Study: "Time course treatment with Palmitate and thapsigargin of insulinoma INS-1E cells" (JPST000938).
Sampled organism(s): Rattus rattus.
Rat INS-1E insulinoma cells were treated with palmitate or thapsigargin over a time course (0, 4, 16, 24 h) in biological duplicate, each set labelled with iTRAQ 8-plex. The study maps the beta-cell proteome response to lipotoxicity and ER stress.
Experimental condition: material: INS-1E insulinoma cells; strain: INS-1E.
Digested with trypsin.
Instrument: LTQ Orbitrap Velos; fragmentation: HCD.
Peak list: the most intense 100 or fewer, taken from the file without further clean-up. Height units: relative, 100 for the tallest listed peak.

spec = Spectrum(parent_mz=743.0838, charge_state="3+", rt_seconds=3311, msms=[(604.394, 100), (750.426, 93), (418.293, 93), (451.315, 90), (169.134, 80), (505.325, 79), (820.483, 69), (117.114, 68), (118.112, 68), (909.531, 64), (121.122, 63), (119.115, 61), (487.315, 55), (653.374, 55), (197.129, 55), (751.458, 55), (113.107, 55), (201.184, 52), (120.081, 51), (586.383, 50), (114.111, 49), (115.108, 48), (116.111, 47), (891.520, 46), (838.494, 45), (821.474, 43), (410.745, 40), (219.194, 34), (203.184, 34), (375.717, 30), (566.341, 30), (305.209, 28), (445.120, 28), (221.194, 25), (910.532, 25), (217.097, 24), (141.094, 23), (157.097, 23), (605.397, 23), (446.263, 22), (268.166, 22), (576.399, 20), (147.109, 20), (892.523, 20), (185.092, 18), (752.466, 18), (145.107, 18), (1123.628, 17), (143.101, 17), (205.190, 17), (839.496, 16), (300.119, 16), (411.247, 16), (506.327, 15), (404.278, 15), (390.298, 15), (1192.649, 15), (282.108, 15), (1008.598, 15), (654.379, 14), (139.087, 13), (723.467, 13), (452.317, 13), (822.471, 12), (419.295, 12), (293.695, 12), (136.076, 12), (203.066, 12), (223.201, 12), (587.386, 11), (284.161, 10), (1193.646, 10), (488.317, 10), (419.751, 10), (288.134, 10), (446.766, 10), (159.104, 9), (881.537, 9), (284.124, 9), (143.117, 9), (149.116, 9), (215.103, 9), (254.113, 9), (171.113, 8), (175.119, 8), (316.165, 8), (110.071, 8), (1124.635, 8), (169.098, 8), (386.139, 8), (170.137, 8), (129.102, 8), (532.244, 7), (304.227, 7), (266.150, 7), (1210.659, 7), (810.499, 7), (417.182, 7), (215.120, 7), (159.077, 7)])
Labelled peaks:
mz,ion
451.32,y1 +K(+304.21)
566.34,y2 +D
653.37,y3 +S
750.43,y4 +P
375.72,y4++
418.29,b1 +(+304.21)-L
505.33,b2 +S
604.39,b3 +V
751.46,b4 +F
838.49,b5 +S
909.53,b6 +A
1008.60,b7 +V
1123.63,b8 +D
1210.66,b9 +S
487.32,b2-H2O
586.38,b3-H2O
820.48,b5-H2O
891.52,b6-H2O
1192.65,b9-H2O
390.30,a1
576.40,a3
723.47,a4
810.50,a5
881.54,a6
143.12,int AV-CO
157.10,int SP-CO
159.08,int SA
169.10,int AP
169.13,int PV-CO
171.11,int AV
185.09,int SP
197.13,int PV
203.07,int DS
215.10,int VD
266.15,int SPV-H2O
268.17,int PVA
282.11,int DSP-H2O
284.16,int SPV
300.12,int DSP
305.21,tag ion
113.11,reporter
114.11,reporter
115.11,reporter
116.11,reporter
117.11,reporter
118.11,reporter
119.12,reporter
121.12,reporter
170.14,int PV-CO isotope
419.30,b1 isotope
452.32,y1 isotope
488.32,b2-H2O isotope
506.33,b2 isotope
587.39,b3-H2O isotope
605.40,b3 isotope
654.38,y3 isotope
752.47,b4 isotope
821.47,b5-H2O isotope
822.47,b5-H2O 2nd isotope
839.50,b5 isotope
892.52,b6-H2O isotope
910.53,b6 isotope
1124.64,b8 isotope
1193.65,b9-H2O isotope
Sequence: (+304.21)-LSVFSAVDSPVAPSDK(+304.21)
Match confidence: 99%
Chemical formula: C86[13C]14H163N23[15N]2O31 | Mass error: -2.8 ppm | Bond coverage: 13 of 15 | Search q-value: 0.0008 | Precursor neutral mass: 2226.230 Da | Residues the ladder does not order: P10-A12